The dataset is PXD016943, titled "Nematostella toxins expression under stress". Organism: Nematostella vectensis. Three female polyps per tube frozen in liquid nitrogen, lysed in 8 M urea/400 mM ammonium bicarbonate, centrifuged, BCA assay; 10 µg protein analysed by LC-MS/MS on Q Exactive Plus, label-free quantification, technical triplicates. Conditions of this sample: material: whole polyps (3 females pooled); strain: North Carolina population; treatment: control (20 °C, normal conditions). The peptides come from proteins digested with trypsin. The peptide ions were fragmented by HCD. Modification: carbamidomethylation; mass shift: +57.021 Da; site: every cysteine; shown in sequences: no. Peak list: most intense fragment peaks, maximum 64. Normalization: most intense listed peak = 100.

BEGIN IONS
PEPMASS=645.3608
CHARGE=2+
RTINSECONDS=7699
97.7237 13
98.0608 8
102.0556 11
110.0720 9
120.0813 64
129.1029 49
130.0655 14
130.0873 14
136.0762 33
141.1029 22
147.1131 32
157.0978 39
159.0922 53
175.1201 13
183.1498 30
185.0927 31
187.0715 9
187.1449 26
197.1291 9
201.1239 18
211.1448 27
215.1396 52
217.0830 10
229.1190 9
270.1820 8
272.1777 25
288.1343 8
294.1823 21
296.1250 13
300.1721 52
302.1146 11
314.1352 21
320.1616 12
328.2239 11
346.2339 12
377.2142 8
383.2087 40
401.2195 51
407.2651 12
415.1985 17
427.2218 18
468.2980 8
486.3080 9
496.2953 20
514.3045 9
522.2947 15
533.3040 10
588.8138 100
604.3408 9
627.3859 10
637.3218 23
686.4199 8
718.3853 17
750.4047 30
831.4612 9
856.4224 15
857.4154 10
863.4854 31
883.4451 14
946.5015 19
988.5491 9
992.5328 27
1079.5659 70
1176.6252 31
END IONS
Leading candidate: IPSELLDDLFK 99%
Precursor mass error: +12.1 ppm | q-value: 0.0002 | Species: Nematostella vectensis | Order not shown by the fragments: none
Ions assigned:
ion	m/z
immonium E	102.0556
immonium F	120.0813
y1-18	129.1029
y1-17	130.0873
y1	147.1131
a2	183.1498
b2	211.1448
a3	270.1820
y2	294.1823
internal-PSE-18	296.1250
internal-PSE	314.1352
y3	407.2651
b4	427.2218
y4	522.2947
y10^2	588.8138
y5	637.3218
y6	750.4047
y7	863.4854
b8	883.4451
y8	992.5328
y9	1079.5659
y10	1176.6252